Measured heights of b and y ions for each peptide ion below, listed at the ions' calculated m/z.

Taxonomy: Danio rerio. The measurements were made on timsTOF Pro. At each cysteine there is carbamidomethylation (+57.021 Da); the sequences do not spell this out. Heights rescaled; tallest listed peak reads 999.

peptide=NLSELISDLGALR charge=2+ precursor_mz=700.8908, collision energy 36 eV
315.166	400	b3
416.262	614	y4
444.209	314	b4
557.293	128	b5
670.377	200	b6
731.405	899	y7
844.489	999	y8
957.573	271	y9
1086.615	842	y10

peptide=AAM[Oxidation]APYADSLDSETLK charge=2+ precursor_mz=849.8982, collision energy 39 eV
260.197	168	y2
290.117	999	b3
361.154	743	b4
361.245	110	y3
458.207	337	b5
490.287	88	y4
577.319	143	y5
621.270	84	b6
692.307	282	b7
692.346	179	y6
805.430	80	y7
807.334	121	b8
892.462	194	y8
894.366	84	b9
1007.489	33	y9
1078.526	227	y10
1241.590	40	y11
1338.642	37	y12
1409.679	135	y13

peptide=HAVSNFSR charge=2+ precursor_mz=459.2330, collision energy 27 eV
209.103	165	b2
262.151	260	y2
308.172	102	b3
395.204	244	b4
409.219	150	y3
509.247	106	b5
523.262	110	y4
610.294	936	y5
709.363	252	y6
743.347	102	b7
780.400	999	y7

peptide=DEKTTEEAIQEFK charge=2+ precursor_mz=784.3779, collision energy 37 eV
294.181	903	y2
373.172	373	b3
423.224	806	y3
474.219	999	b4
551.282	842	y4
575.267	385	b5
664.366	770	y5
704.310	746	b6
735.404	686	y6
833.352	156	b7
864.446	806	y7
904.389	554	b8
993.489	710	y8
1017.474	891	b9
1094.536	602	y9
1145.532	132	b10
1195.584	397	y10
1274.575	108	b11

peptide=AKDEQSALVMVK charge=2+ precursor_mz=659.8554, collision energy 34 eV
246.181	663	y2
315.166	893	b3
377.222	864	y3
444.209	259	b4
476.290	577	y4
572.267	230	b5
589.374	96	y5
659.299	586	b6
660.411	509	y6
730.337	250	b7
747.443	999	y7
843.421	423	b8
875.502	279	y8
942.489	375	b9
1004.544	413	y9
1073.530	307	b10
1119.571	547	y10
1172.598	221	b11

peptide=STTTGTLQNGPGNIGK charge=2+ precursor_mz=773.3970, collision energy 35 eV
290.135	166	b3
317.218	327	y3
391.182	238	b4
431.261	131	y4
448.204	428	b5
488.283	238	y5
549.251	54	b6
585.336	327	y6
642.357	999	y7
662.336	452	b7
756.400	274	y8
790.394	54	b8
884.458	315	y9
904.437	155	b9
997.543	65	y10
1098.590	238	y11
1155.612	178	y12
1256.659	54	y13

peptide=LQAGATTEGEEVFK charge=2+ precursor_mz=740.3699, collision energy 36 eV
242.150	792	b2
294.181	534	y2
313.187	672	b3
370.208	258	b4
393.250	637	y3
441.246	896	b5
522.292	999	y4
542.293	327	b6
708.356	534	y6
772.384	327	b8
829.405	568	b9
837.399	913	y7
938.447	396	y8
1039.494	689	y9
1110.531	207	y10
1167.553	758	y11
1238.590	413	y12

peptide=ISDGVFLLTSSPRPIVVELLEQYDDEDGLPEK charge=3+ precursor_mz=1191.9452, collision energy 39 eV
316.150	440	b3
373.208	322	y3
472.240	796	b5
486.292	643	y4
543.314	372	y5
619.309	372	b6
658.341	559	y6
719.304	152	y12^2+
732.393	711	b7
787.383	576	y7
845.477	271	b8
902.410	643	y8
946.524	999	b9
956.033	914	b18^2+
1012.575	694	b19^2+
1017.437	322	y9
1052.520	931	y18^2+
1069.117	847	b20^2+
1120.589	152	b11
1133.638	779	b21^2+
1180.500	339	y10
1197.668	406	b22^2+
1227.624	559	y21^2+
1271.140	542	y22^2+
1279.199	491	b23^2+
1314.656	474	y23^2+
1478.264	203	y26^2+
1550.686	169	y13
1551.798	796	y27^2+

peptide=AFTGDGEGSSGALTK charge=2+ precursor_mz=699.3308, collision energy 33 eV
219.113	112	b2
248.160	197	y2
320.160	430	b3
361.245	324	y3
377.182	133	b4
432.282	271	y4
489.303	600	y5
492.209	484	b5
549.230	239	b6
576.335	393	y6
663.367	420	y7
678.273	101	b7
720.389	999	y8
735.294	181	b8
822.326	48	b9
849.431	149	y9
906.453	244	y10
1021.480	260	y11
1037.417	48	b12
1078.501	170	y12
1179.549	197	y13

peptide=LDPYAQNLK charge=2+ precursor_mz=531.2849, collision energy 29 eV
229.118	151	b2
260.197	33	y2
326.171	71	b3
374.240	329	y3
502.298	151	y4
560.271	74	b5
573.336	999	y5
688.330	59	b6
736.399	412	y6
802.373	110	b7
833.452	409	y7
948.479	86	y8

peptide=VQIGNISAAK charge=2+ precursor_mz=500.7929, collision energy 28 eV
218.150	20	y2
228.134	213	b2
289.187	225	y3
341.218	61	b3
376.219	512	y4
398.240	24	b4
489.303	158	y5
512.283	18	b5
603.346	205	y6
625.367	144	b6
660.367	999	y7
712.399	65	b7
773.452	993	y8
783.436	18	b8
901.510	114	y9

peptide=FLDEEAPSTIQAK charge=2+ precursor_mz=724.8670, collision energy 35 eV
261.160	285	b2
346.208	173	y3
376.187	402	b3
459.293	109	y4
505.229	173	b4
560.340	38	y5
634.272	282	b5
647.372	38	y6
705.309	169	b6
744.425	999	y7
815.462	454	y8
889.394	154	b8
944.505	248	y9
990.441	150	b9
1073.547	120	y10
1188.574	240	y11